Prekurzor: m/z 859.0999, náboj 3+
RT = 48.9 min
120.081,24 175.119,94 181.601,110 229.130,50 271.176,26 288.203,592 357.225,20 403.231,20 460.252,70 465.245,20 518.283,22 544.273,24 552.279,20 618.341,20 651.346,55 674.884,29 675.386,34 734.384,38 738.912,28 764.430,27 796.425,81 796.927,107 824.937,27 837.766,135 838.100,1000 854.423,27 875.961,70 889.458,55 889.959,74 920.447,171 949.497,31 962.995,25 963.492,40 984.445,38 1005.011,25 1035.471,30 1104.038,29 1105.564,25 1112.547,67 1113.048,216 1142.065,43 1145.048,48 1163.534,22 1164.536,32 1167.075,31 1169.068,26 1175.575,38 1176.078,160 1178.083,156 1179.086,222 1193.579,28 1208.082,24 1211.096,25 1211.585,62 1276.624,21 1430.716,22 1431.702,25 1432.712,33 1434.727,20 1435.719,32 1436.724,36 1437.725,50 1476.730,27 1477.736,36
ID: (tmtpro)-C(cam)SVIRDSLLQDGEFTM(ox)DLR (prob. 0.99)
Mass error: +1.4 ppm | Observed mass: 2574.278 Da
Peak annotations: immonium F (120.08), y1 (175.12), y2-NH3 (271.18), y2 (288.20), y3 (403.23), b1 (465.25), b6^2+ (518.28), b2 (552.28), b8^2+ (618.34), b3 (651.35), b9^2+ (674.88), b9^2+ isotope (675.39), y6-CH4SO (734.38), b10^2+ (738.91), b4 (764.43), b11^2+ (796.43), b11^2+ isotope (796.93), b12^2+ (824.94), parent-CH4SO^3+ (837.77), b13^2+ (889.46), b13^2+ isotope (889.96), y8-CH4SO (920.45), b14^2+ (963.00), b14^2+ isotope (963.49), y8 (984.45), b15-NH3^2+ (1005.01), y9-CH4SO (1035.47), b7-NH3 (1105.56), y10-CH4SO (1163.53), y10-CH4SO isotope (1164.54), y11-CH4SO (1276.62), y13-CH4SO (1476.73), y13-CH4SO isotope (1477.74)

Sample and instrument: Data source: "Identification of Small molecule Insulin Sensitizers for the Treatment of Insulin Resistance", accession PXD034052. The sample derives from Mus musculus. Recorded for this sample: multiplex: pooled TMTpro-16plex channels of mixed experimental conditions. Protease: trypsin. Measured on Orbitrap Eclipse (HCD).